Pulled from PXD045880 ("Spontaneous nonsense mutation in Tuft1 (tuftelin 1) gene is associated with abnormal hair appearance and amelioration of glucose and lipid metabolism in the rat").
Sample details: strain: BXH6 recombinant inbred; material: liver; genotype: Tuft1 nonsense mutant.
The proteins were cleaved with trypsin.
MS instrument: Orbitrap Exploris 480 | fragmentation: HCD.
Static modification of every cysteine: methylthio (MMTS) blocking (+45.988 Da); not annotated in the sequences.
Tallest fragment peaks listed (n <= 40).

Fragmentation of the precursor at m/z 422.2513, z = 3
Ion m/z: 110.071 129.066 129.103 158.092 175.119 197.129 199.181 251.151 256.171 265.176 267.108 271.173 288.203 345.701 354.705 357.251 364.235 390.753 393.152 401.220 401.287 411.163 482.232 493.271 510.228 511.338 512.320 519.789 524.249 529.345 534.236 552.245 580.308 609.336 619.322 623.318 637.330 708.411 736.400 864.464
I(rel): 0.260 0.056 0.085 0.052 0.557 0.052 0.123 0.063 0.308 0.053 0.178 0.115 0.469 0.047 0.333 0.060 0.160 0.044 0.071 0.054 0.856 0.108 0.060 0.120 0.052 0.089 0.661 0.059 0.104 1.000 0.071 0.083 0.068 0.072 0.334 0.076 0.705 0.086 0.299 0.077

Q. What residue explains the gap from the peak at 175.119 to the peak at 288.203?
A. Observed difference: 113.084. Matching residue: leucine or isoleucine (L/I). Residue mass: 113.084.

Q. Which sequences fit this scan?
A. IIHESGVQILR (99%)

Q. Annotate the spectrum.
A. y1 = 175.119 | y2 = 288.203 | y3 = 401.287 | y4 = 529.345 | y4(2+) = 265.176 | y9(2+) = 519.789 | b3 = 364.235 | b5 = 580.308 | b6 = 637.330 | b7 = 736.400 | b8 = 864.464 | y1-17 = 158.092 | y2-17 = 271.173 | y4-18 = 511.338 | y4-17 = 512.320 | b6-18 = 619.322 | a2 = 199.181 | a6 = 609.336 | int(IH) = 251.151 | int(HE) = 267.108 | int(HESG) = 411.163 | H immonium = 110.071

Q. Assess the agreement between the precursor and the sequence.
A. +1.7 ppm, based on a calculated m/z of 422.2506.

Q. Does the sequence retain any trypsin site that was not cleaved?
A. It has none.

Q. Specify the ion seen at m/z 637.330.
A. The peak at m/z 637.330 comes from b6, that is, the first 6 residues (IIHESG), charge 1+.